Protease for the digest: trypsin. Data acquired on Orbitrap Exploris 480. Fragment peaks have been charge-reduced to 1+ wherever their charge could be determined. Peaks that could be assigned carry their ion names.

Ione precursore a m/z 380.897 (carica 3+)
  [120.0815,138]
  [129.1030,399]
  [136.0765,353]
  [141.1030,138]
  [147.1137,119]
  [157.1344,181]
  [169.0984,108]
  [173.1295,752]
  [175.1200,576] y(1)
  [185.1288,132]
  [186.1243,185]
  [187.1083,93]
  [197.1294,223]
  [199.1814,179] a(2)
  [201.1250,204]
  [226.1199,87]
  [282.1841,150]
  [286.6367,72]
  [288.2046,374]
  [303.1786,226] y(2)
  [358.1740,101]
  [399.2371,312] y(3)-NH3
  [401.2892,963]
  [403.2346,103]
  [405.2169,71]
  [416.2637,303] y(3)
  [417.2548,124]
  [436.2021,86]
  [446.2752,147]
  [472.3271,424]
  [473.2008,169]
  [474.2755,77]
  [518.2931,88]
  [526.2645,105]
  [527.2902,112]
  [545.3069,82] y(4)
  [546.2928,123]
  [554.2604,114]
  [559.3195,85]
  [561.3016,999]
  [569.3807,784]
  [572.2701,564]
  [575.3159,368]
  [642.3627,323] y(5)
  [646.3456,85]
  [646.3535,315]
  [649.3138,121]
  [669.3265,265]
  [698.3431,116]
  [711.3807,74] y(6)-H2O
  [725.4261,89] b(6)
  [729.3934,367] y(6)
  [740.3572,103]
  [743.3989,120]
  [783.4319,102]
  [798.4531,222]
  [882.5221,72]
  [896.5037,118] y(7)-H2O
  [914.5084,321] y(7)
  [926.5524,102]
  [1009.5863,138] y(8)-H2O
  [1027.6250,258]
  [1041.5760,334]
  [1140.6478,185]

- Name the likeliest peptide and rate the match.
  ILK[+57.0215]SPEIQR, probability 85%; [+57.0215]-ILKSPEIQR, probability 5%

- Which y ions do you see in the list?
  y1, y2, y3, y4, y5, y6 and y7.

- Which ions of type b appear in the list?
  b6.